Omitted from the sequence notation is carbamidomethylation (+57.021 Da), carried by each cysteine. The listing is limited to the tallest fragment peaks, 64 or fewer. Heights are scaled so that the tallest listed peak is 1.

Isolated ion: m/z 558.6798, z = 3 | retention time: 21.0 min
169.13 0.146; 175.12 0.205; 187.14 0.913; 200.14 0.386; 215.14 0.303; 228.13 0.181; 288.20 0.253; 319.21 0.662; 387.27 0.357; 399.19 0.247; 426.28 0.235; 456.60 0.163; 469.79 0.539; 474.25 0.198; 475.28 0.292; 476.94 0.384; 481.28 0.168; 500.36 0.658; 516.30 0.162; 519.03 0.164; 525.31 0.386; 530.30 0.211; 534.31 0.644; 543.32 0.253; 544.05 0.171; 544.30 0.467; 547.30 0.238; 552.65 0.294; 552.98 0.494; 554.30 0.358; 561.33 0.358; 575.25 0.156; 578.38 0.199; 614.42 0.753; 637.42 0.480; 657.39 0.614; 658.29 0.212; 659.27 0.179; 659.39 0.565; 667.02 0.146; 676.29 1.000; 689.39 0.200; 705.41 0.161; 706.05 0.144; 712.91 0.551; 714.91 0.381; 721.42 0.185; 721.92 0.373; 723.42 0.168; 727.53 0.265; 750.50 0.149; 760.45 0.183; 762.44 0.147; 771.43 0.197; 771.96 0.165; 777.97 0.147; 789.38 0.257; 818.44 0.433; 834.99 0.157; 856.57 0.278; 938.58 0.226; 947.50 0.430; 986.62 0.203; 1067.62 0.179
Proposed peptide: no peptide assigned
Observed mass: 1673.018 Da

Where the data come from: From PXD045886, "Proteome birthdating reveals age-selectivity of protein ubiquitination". Species sampled: Homo sapiens. Recorded for this sample: treatment: vehicle (DMSO). The peptides result from digestion with trypsin. Instrument: Orbitrap Fusion Lumos, HCD.